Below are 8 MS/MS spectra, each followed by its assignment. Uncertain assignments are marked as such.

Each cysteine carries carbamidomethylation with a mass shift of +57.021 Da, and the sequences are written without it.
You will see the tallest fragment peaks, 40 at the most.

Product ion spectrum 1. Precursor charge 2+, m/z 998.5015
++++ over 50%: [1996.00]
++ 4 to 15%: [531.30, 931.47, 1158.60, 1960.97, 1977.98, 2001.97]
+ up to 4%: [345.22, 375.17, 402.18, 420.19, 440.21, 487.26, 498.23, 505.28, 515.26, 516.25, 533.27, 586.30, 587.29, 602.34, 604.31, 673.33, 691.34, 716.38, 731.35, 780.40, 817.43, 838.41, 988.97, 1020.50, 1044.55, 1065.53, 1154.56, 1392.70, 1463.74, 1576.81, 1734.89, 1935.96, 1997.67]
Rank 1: FNGTIASFNINTNAWVAR
Estimated confidence: 99%
Mods: none
Elemental formula: C90H134N26O26
Bonds covered: 13 of 17
From protein: Lysophospholipid acyltransferase 5 (Lpcat3, Q91V01)
Measured neutral mass: 1994.988 Da
Assigned peaks:
345.22,y3
531.30,y4
602.34,y5
716.38,y6
817.43,y7
931.47,y8
1044.55,y9
1158.60,y10
1392.70,y12
1463.74,y13
1576.81,y14
1734.89,y16
420.19,b4
533.27,b5
604.31,b6
691.34,b7
838.41,b8
1065.53,b10
780.40,y14-NH3++
402.18,b4-H2O
515.26,b5-H2O
516.25,b5-NH3
586.30,b6-H2O
673.33,b7-H2O
505.28,a5
1996.00,prec

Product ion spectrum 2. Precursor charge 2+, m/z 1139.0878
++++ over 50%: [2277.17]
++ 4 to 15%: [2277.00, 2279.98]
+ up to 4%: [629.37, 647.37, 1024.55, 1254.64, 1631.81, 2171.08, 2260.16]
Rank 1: VGLYTIYVNPANTHQFAVGGR
Estimated confidence: 60%
Other contenders: something unlisted (40%)
Measured neutral mass: 2276.161 Da
Assigned peaks:
1254.64,y12
647.37,b6
629.37,b6-H2O
2277.17,prec

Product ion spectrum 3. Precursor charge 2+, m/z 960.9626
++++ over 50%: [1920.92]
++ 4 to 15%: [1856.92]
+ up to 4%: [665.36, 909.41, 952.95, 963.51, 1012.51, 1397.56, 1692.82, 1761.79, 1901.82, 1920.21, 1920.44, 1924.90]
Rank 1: DISLVHSM(+15.99)IPLGSCTM(+15.99)K
Estimated confidence: 60%
Other contenders: something unlisted (40%)
Measured neutral mass: 1919.911 Da
Assigned peaks:
909.41,y8
1692.82,y15
665.36,b6
1012.51,b9
1920.92,prec

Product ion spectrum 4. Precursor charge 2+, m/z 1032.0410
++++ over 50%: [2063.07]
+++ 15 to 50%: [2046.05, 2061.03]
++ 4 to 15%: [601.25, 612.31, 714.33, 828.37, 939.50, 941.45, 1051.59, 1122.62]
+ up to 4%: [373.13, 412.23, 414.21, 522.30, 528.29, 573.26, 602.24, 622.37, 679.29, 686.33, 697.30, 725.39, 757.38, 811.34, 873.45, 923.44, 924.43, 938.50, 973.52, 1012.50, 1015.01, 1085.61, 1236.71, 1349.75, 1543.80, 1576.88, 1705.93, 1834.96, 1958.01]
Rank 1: DLEENLNIAINVIEAHQK
Estimated confidence: 99%
Mods: none
Elemental formula: C89H147N25O31
Bonds covered: 12 of 17
From protein: Ataxin-10 (Atxn10, P28658)
Measured neutral mass: 2062.067 Da
Assigned peaks:
412.23,y3
612.31,y5
725.39,y6
938.50,y8
1051.59,y9
1122.62,y10
1349.75,y12
1576.88,y14
1705.93,y15
1834.96,y16
601.25,b5
714.33,b6
828.37,b7
941.45,b8
1012.50,b9
697.30,b6-NH3
811.34,b7-NH3
923.44,b8-H2O
924.43,b8-NH3
573.26,a5
2063.07,prec

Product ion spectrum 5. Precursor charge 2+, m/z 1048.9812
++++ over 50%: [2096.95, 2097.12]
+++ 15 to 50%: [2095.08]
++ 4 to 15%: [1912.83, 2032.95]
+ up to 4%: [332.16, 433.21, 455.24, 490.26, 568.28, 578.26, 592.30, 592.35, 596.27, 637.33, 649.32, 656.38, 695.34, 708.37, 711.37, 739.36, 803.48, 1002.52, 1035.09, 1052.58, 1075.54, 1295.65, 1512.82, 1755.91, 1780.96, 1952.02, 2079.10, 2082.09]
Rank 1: AIM(+15.99)TYVSCFYHAFSGAQK
Estimated confidence: 90%
Mods: oxidation on M3
Elemental formula: C95H137N23O27S2
Bonds covered: 8 of 17
From protein: Actinin alpha 4 (Actn4, E9Q2W9)
Measured neutral mass: 2095.948 Da
Assigned peaks:
490.26,y5
637.33,y6
708.37,y7
1912.83,y16
332.16,b3
433.21,b4
596.27,b5
695.34,b6
578.26,b5-H2O
568.28,a5
2096.95,prec

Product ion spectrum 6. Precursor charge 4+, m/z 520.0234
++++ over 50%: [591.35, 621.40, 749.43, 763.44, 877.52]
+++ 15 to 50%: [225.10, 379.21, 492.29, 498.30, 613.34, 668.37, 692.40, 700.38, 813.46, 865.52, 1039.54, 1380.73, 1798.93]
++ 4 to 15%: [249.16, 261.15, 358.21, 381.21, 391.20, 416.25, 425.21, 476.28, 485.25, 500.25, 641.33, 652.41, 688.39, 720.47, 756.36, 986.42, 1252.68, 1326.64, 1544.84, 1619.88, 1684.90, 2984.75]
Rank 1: TICSHVQNM(+15.99)IKGVTLGFR
Estimated confidence: 90%
Mods: oxidation on M9
Elemental formula: C89H149N27O26S2
Bonds covered: 5 of 17
From protein: Large ribosomal subunit protein uL6 (Rpl9, P51410)
Measured neutral mass: 2076.064 Da
Assigned peaks:
379.21,y3
492.29,y4
692.40,y6
749.43,y7
877.52,y8
1684.90,y15-H2O
1798.93,y16-CH4SO

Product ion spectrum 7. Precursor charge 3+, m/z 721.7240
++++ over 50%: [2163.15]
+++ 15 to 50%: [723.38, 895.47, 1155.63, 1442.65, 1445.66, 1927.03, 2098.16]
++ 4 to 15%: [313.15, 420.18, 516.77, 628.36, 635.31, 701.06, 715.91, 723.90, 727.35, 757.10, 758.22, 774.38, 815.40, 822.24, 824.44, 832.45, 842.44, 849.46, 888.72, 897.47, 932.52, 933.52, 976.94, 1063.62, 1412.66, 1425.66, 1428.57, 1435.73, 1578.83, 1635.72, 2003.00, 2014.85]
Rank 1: HVGLIHM(+15.99)LTHLAEALHQAR
Estimated confidence: 60%
Other contenders: something unlisted (40%)
Measured neutral mass: 2162.150 Da
Assigned peaks:
824.44,y7
895.47,y8
1927.03,y17
1155.63,b10
2163.15,prec

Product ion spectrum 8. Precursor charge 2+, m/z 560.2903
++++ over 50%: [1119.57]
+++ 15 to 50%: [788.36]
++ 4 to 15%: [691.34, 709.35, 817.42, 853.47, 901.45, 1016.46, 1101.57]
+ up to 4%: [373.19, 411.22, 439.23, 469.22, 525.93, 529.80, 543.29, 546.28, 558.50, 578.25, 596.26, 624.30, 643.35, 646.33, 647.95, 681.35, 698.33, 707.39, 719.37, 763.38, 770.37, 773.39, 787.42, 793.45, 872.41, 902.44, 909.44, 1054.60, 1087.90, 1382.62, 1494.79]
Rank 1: HEIESLYTK
Estimated confidence: 70%
Other contenders: something unlisted (30%)
Measured neutral mass: 1118.566 Da
Assigned peaks:
411.22,y3
853.47,y7
596.26,b5
709.35,b6
872.41,b7
578.25,b5-H2O
691.34,b6-H2O

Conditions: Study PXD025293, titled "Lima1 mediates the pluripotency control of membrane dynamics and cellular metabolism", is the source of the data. The sample under study is from Mus musculus. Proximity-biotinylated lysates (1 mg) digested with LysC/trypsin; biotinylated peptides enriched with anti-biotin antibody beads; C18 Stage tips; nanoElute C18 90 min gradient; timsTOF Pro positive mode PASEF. Enzyme: trypsin. Instrument = timsTOF Pro. Fragments with a clear isotope pattern were recalculated as singly charged ions.